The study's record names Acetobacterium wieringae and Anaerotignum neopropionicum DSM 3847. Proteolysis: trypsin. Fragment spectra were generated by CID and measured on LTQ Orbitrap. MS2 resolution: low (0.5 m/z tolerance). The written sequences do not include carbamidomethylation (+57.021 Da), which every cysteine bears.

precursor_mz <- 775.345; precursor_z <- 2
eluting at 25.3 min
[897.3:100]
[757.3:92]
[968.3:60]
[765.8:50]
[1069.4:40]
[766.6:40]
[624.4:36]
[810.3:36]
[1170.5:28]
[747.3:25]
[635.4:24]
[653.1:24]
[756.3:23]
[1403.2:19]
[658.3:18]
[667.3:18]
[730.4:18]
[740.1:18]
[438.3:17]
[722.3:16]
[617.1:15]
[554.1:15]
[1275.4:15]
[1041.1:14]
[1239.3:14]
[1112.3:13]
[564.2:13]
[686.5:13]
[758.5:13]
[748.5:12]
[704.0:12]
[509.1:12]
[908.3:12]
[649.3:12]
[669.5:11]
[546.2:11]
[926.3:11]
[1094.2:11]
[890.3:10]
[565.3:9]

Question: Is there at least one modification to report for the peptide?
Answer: The answer is no.

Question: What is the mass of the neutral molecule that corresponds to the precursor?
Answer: 1548.675 Da, obtained as 2 × (m/z − 1.00728).

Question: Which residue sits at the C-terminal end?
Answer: The residue is lysine (K).

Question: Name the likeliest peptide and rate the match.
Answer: TDYTTASWDAYQK
Confidence: 99%

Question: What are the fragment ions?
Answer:
y4 509.1
a5 554.1
b5-H2O 564.2
y5 624.4
b6 653.1
y11-H2O²⁺ 658.3
y11²⁺ 667.3
b7 740.1
y6 810.3
y7 897.3
b8-H2O 908.3
b8 926.3
y8 968.3
y9 1069.4
b10 1112.3
y10 1170.5
b11 1275.4

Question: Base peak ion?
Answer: The peak at m/z 897.3 is assigned to y7, which represents the last 7 residues (SWDAYQK), charge 1+.

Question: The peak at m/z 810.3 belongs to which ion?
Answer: m/z 810.3: y6, the last 6 residues (WDAYQK), charge 1+.

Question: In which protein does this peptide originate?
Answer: Ig domain-containing protein (FXB42_07885, A0A5D0WN88, Acetobacterium wieringae), residues 502 to 514; the same sequence is also encoded elsewhere (other genes: 1).

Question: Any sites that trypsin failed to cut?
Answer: None.